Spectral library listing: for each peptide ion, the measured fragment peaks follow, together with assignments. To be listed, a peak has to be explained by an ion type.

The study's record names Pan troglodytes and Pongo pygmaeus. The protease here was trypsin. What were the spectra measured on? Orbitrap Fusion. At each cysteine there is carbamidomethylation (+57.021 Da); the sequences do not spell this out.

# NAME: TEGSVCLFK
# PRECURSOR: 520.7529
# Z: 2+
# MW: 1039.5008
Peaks
m/z 120.082 intensiteit 64 (immonium F) | m/z 129.102 intensiteit 72 (y1-H2O+) | m/z 130.086 intensiteit 46 (y1-NH3+) |
m/z 147.112 intensiteit 52 (y1+) | m/z 203.102 intensiteit 398 (a2+) | m/z 213.083 intensiteit 37 (b2-H2O+) |
m/z 231.096 intensiteit 376 (b2+) | m/z 288.115 intensiteit 40 (b3+) | m/z 294.182 intensiteit 105 (y2+) |
m/z 375.156 intensiteit 41 (b4+) | m/z 407.267 intensiteit 53 (y3+) | m/z 511.754 intensiteit 44 (parent-H2O++) |
m/z 567.303 intensiteit 108 (y4+) | m/z 666.373 intensiteit 41 (y5+) | m/z 753.393 intensiteit 85 (y6+) |
m/z 792.422 intensiteit 43 (y7-H2O+) | m/z 810.414 intensiteit 999 (y7+) | m/z 921.442 intensiteit 43 (y8-H2O+) |
m/z 939.458 intensiteit 101 (y8+)
END
Confidence: 99%